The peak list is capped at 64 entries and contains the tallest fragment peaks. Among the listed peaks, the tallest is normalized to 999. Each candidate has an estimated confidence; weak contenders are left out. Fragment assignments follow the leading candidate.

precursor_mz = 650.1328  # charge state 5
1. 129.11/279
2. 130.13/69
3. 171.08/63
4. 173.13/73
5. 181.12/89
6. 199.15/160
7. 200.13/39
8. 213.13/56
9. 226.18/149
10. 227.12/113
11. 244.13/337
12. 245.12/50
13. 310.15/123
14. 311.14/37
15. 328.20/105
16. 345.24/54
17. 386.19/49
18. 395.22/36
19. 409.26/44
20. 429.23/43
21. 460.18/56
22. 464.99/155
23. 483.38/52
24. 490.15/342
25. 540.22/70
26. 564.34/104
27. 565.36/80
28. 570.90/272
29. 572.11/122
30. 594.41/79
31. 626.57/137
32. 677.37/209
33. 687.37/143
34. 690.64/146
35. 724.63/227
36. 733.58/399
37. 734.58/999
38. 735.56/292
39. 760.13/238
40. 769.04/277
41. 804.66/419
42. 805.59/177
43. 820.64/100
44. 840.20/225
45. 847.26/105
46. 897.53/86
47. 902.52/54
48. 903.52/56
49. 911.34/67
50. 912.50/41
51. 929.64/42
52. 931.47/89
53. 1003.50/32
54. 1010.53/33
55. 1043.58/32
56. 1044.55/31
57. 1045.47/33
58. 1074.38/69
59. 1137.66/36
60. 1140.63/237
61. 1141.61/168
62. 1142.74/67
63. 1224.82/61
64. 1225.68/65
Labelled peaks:
244.13	y2
687.37	y6
464.99	y8^2+
1043.58	y9
1140.63	y10
734.58	y13^2+
820.64	y15^2+
564.34	b5
677.37	b6
902.52	b8
733.58	b14^2+
769.04	b15^2+
804.66	b16^2+
840.20	b17^2+
129.11	y1-H2O
226.18	y2-H2O
328.20	y3-NH3
460.18	b4-NH3
760.13	b15-H2O^2+
570.90	y10^2+ or y16^3+
626.57	b19^3+ or y11-H2O^2+
1141.61	y10 iso1
First choice: KFSNSIPQPHAGNSAAATPTEPDLKDQVTPK
Confidence in the match: 99%
Matched intensity: 59% | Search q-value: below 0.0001 | Organism: Mus musculus | Precursor neutral mass: 3245.628 Da | Order not fixed by the main ion series: K1-S5, P7-Q8, P9-S14, P19-E21, L24-K25, D26-T29, P30-K31

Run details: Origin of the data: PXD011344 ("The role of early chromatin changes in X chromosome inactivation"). Organism(s): Mus musculus. Sample conditions: strain: TX1072 female embryonic stem cell line or derived clone; material: embryonic stem cell nuclear extract; extract: anti-FLAG immunoprecipitation, on-bead digest. The digesting enzyme was trypsin. Data were collected with HCD fragmentation on Orbitrap Fusion. Low-resolution MS/MS; allow 0.5 m/z on fragment masses.